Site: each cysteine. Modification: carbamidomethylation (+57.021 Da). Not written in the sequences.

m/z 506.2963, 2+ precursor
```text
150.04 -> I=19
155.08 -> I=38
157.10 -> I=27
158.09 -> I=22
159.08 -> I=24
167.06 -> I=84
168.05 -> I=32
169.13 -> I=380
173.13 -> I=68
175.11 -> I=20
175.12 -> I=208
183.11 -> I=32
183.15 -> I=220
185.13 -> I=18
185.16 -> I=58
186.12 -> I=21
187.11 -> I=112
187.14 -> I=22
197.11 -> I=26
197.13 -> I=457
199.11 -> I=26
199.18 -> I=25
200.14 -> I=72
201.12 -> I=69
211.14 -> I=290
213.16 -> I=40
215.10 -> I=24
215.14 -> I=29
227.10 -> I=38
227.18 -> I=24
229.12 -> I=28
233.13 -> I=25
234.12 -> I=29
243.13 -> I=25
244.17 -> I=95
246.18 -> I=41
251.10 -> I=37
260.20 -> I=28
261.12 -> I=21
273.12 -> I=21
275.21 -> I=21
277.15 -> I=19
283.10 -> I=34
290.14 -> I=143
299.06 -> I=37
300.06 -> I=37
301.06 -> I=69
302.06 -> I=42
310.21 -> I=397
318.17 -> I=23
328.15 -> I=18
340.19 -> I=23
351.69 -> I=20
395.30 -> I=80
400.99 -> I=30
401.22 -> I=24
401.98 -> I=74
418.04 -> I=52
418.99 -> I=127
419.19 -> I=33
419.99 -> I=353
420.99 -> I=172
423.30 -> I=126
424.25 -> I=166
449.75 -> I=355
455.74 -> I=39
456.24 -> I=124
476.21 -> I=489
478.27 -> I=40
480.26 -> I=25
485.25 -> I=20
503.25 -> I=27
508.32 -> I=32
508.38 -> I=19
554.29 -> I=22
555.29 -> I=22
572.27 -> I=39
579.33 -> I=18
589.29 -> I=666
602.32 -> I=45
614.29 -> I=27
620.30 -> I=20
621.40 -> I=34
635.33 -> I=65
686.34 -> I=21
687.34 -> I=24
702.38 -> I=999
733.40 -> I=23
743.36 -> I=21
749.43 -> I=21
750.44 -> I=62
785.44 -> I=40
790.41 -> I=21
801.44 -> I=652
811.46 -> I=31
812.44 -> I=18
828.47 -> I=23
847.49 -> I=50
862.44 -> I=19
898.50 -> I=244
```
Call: LPVILGEDR
Certainty: 99%
Theoretical neutral mass: 1010.5760 Da
Mass error: +2.0 ppm
Matched intensity: 64%
Backbone bonds with an ion: 8 of 8
From protein: Glutamate--tRNA ligase (gltX, O67271)
Protein positions: 232-240
Precursor neutral mass: 1010.578 Da
Termini: one end was not made by the enzyme
Order not shown by the fragments: none
Marked peaks: 158.09 y_1-17 | 169.13 PV-28 internal | 175.12 y_1 | 183.15 a_2 | 185.16 VI-28 internal | 197.13 PV internal | 199.18 IL-28 internal | 211.14 b_2 | 213.16 VI internal | 227.18 IL internal | 273.12 y_2-17 | 290.14 y_2 | 310.21 b_3 | 351.69 y_6^2 | 395.30 a_4 | 419.19 y_3 | 423.30 b_4 | 449.75 y_8^2 | 476.21 y_4 | 572.27 y_5-17 | 589.29 y_5 | 702.38 y_6 | 801.44 y_7 | 898.50 y_8

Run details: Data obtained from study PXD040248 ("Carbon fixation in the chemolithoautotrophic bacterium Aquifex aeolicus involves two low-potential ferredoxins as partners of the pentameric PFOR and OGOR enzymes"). The sample comes from Aquifex aeolicus. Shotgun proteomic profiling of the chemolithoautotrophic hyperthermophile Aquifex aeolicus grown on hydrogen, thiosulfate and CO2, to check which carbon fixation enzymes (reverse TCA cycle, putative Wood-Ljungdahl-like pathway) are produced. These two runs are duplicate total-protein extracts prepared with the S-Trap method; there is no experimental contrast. Recorded for this sample: strain: VF5; material: cells; medium: SME mineral medium with thiosulfate under H2/CO2; time: late exponential phase; extract: total protein extract (5% SDS), S-Trap digestion. The protease used was trypsin. Run on Q Exactive, fragmented with HCD.